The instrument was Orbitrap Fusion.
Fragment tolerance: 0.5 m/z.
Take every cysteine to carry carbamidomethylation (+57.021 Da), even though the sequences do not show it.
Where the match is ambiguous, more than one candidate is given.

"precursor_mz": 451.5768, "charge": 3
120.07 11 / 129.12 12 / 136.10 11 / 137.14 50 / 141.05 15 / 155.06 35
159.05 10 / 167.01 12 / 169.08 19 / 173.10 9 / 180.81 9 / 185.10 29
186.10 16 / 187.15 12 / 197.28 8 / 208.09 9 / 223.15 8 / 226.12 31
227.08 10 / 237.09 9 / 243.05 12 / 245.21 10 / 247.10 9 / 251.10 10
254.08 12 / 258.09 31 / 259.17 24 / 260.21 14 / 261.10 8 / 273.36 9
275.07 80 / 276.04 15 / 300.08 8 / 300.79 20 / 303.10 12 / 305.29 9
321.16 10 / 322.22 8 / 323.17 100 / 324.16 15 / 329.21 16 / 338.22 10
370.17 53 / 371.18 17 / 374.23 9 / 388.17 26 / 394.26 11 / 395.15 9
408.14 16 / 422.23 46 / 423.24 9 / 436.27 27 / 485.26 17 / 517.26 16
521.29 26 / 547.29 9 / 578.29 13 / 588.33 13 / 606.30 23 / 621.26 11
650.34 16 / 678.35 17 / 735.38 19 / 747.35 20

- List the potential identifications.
  HHIETGGGQLPAK(+8)
Estimated confidence: almost certain
Could also be: n/a

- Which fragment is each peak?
  323.17 is y(3), 275.07 is b(2), 370.17 is b(3)-18, 137.14 is y(1)-18, 155.06 is y(1), 226.12 is y(2), 436.27 is y(4), 388.17 is b(3), 735.38 is y(8), 678.35 is y(7), 371.18 is b(3)-18 13C, 517.26 is b(4), 621.26 is y(6), 338.22 is b(6)^2, 247.10 is a(2), 547.29 is y(5)-17, 208.09 is y(2)-18

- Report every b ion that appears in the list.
  b2, b3, b4 and b6.

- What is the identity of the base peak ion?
  m/z 323.17: y(3), the last 3 residues (PAK), charge 1+.